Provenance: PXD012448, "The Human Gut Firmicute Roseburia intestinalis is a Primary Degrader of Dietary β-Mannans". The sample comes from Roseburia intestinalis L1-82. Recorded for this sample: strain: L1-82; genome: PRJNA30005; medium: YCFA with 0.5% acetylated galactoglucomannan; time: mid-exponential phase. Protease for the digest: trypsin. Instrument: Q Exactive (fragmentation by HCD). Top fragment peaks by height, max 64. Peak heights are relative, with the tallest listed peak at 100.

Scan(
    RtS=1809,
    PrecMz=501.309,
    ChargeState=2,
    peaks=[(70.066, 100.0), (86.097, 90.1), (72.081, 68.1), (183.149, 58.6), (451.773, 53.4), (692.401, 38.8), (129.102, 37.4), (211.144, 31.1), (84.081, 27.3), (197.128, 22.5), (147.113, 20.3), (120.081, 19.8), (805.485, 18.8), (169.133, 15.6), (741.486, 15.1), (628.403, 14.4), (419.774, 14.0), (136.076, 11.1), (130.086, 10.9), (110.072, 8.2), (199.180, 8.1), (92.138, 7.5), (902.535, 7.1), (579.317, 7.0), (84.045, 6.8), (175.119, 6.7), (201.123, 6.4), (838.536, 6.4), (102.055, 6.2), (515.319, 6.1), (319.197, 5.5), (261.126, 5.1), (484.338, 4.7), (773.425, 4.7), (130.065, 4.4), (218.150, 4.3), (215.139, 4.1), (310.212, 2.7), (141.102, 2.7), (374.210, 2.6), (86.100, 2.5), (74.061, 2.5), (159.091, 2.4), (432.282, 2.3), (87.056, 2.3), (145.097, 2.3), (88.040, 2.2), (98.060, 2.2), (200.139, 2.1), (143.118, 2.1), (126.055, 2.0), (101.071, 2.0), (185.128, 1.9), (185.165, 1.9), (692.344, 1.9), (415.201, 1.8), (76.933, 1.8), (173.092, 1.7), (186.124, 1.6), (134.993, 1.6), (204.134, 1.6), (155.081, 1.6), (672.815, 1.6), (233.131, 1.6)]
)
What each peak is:
| m/z | ion |
|---|---|
| 147.113 | y1 +K |
| 218.150 | y2 +A |
| 319.197 | y3 +T |
| 432.282 | y4 +L |
| 579.317 | y5 +M[Oxidation] |
| 692.401 | y6 +I |
| 805.485 | y7 +I |
| 902.535 | y8 +P |
| 451.773 | y8^2 |
| 197.128 | b2 +VP |
| 310.212 | b3 +I |
| 129.102 | y1-H2O |
| 130.086 | y1-NH3 |
| 200.139 | y2-H2O |
| 201.123 | y2-NH3 |
| 515.319 | y5-CH4SO |
| 628.403 | y6-CH4SO |
| 741.486 | y7-CH4SO |
| 838.536 | y8-CH4SO |
| 419.774 | y8-CH4SO^2 |
| 169.133 | a2 |
| 145.097 | internal-TA-CO |
| 155.081 | internal-TA-H2O |
| 173.092 | internal-TA |
| 183.149 | internal-PI-CO |
| 211.144 | internal-PI |
| 215.139 | internal-LT |
| 233.131 | internal-IM[Oxidation]-CO |
| 261.126 | internal-IM[Oxidation] |
| 374.210 | internal-IIM[Oxidation] |
| 70.066 | immonium P |
| 72.081 | immonium V |
| 74.061 | immonium T |
| 84.081 | immonium K-NH3 |
| 86.097 | immonium L/I |
Peptide call: VPIIM[Oxidation]LTAK 99%
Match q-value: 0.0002; Neutral mass: 1000.603 Da